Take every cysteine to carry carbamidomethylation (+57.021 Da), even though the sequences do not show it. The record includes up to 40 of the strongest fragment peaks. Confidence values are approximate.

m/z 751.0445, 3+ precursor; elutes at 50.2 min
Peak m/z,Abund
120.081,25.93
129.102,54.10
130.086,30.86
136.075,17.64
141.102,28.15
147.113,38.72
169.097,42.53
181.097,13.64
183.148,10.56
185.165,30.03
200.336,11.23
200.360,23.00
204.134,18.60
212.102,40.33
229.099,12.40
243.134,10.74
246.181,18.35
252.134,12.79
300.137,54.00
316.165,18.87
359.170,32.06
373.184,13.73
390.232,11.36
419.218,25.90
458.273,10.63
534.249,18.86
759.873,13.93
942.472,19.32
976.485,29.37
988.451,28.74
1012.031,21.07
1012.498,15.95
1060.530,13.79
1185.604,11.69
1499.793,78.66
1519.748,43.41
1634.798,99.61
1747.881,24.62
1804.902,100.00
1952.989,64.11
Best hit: MPAFGLGTYQSRPGEVENAVK
Chance of being right: 99%
Also possible: none in contention
Mods: none
Formula: C99H155N27O31S
Mass error: +0.6 ppm
Explained intensity: 57%
Backbone bonds with an ion: 10 of 20
Source protein: Aldose reductase (412163, A0A7M7IWG7)
Position in protein: 15-35
Protein's organism: Apis mellifera
Residues the ladder does not order: G7-Q10, S11-R12, P13-A19
Annotated peaks: {"1804.902": "y17", "1634.798": "y15", "129.102": "y1-18", "300.137": "b3", "169.097": "internal PA", "147.113": "y1", "130.086": "y1-17", "976.485": "y18^2", "141.102": "internal PA-28", "120.081": "immonium F", "1747.881": "y16", "1012.031": "y19^2", "942.472": "y9", "316.165": "internal PAF", "246.181": "y2", "136.075": "immonium Y", "1060.530": "y20^2", "373.184": "internal PAFG", "229.099": "b2", "1185.604": "y11"}

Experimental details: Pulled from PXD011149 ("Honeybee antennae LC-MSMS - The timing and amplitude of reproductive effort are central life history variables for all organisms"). The sample was taken from Apis mellifera. The study asks why honey bees selected for royal jelly production raise far more queens, focusing on sensory differences in nurse bees. Antennal proteomes of nurse bees from unselected Italian bees and royal jelly bees (3 colonies each) were compared by label-free quantification. The proteins underwent trypsin digestion. The instrument in this experiment was Q Exactive.